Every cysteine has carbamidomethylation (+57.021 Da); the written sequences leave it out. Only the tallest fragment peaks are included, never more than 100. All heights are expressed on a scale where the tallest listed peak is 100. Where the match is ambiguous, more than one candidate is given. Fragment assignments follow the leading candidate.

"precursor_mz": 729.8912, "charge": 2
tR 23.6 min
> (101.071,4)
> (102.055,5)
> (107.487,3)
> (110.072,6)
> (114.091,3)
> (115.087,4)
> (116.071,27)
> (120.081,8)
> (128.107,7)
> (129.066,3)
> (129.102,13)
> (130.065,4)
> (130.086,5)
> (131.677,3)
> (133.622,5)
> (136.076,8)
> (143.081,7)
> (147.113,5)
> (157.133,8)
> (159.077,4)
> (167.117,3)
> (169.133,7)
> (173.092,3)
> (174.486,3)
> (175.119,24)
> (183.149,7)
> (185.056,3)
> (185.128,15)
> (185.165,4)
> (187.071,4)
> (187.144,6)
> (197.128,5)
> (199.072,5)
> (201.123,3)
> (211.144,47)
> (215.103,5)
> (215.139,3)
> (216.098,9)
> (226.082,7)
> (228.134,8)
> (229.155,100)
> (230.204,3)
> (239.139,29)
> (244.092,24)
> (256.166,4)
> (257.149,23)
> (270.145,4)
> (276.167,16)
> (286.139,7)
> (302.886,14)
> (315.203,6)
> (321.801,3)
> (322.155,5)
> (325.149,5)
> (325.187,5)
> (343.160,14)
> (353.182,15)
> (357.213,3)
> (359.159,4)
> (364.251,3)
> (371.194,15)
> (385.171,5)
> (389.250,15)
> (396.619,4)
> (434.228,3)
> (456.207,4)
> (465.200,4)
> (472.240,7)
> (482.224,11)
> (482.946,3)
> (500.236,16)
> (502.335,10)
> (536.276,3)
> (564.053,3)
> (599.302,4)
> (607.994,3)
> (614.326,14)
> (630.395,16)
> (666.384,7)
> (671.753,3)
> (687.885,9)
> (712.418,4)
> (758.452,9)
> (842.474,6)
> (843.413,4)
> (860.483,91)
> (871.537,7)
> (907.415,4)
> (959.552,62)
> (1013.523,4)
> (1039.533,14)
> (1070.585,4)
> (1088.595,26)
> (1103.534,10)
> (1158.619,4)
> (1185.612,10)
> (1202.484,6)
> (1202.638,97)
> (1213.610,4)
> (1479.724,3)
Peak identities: 175.119 y1 +R | 276.167 y2 +T | 389.250 y3 +L | 502.335 y4 +I | 630.395 y5 +Q | 860.483 y7 +ET | 959.552 y8 +V | 1088.595 y9 +E | 1202.638 y10 +N | 257.149 b2 +[+42.0106]-TI | 371.194 b3 +N | 500.236 b4 +E | 599.302 b5 +V | 842.474 y7-H2O | 1070.585 y9-H2O | 1185.612 y10-NH3 | 239.139 b2-H2O | 353.182 b3-H2O | 482.224 b4-H2O | 116.071 a1 | 229.155 a2 | 472.240 a4 | 187.144 LT-CO internal | 197.128 LT-H2O internal | 215.139 LT internal | 216.098 NE-CO internal | 226.082 NE-H2O internal | 228.134 IN internal | 244.092 NE internal | 325.149 NEV-H2O internal | 343.160 NEV internal | 359.159 ETQ internal | 101.071 immonium Q | 102.055 immonium E
Best match: [+42.0106]-TINEVETQILTR
Confidence in the match: 65%
Other possibilities: none

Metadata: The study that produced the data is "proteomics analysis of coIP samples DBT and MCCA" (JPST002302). Organism of origin: Mus musculus. Experimental condition: treatment: IgG control pull-down. The proteins had been digested by trypsin. Note that the data were acquired on Q Exactive with HCD fragmentation.